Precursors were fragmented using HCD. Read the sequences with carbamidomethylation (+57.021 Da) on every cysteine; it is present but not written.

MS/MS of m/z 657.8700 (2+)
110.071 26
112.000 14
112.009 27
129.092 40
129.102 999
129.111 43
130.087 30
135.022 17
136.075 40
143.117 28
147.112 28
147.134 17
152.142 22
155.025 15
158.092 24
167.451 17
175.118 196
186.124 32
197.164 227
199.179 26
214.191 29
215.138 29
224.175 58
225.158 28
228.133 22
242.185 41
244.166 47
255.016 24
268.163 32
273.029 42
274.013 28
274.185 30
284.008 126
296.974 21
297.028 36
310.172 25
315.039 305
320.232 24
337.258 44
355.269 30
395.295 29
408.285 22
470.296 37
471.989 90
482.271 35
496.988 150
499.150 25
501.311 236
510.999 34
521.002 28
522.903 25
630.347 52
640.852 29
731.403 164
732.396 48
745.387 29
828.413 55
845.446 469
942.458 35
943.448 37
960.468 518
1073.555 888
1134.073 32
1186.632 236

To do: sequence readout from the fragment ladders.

Since the precursor at m/z 657.8700 has charge 2+, its neutral mass is 1313.725 Da.

y series read C-terminus first; origin at water plus a proton (19.018):
y1 175.118: +156.100 = R
y2 274.185: +99.067 = V
y4 501.311: +227.126 = a gap that fits A + R, or L/I + N, or Q + V (order open)
y5 630.347: +129.036 = E
y6 731.403: +101.056 = T
y7 845.446: +114.043 = N
y8 960.468: +115.022 = possibly D
y9 1073.555: +113.087 = L/I
y10 1186.632: +113.077 = L/I
Step from the last y ion to MH+: 128.10 = K

Reading from the N-terminal end, the b series starts at a proton (1.007):
b2 242.185: +241.178 = a gap that fits K + L/I (order open)
b3 355.269: +113.084 = L/I
b4 470.296: +115.027 = possibly D

Putting the steps together: KLL[115.027]NTE[227.126]VR. This is not a full sequence. L = Leu or Ile.

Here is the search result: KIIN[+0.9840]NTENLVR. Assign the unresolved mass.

N[+0.9840] weighs 115.027, for the gap of 115.027.
NL weighs 227.127, for the gap of 227.126.
The whole peptide comes to 1313.730 Da, against 1313.725 measured.

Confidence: confident, 99%
Matched peaks: immonium R (129.11); y_1-NH3 (158.09); y_1 (175.12); a_2 (214.19); b_2-H2O (224.18); b_2-NH3 (225.16); int NL (228.13); b_2 (242.19); y_2 (274.19); b_3-H2O (337.26); b_3 (355.27); b_4 (470.30); y_4 (501.31); y_5 (630.35); y_6 (731.40); y_7-NH3 (828.41); y_7 (845.45); y_8-H2O (942.46); y_8-NH3 (943.45); y_8 (960.47); y_9 (1073.56); y_10 (1186.63)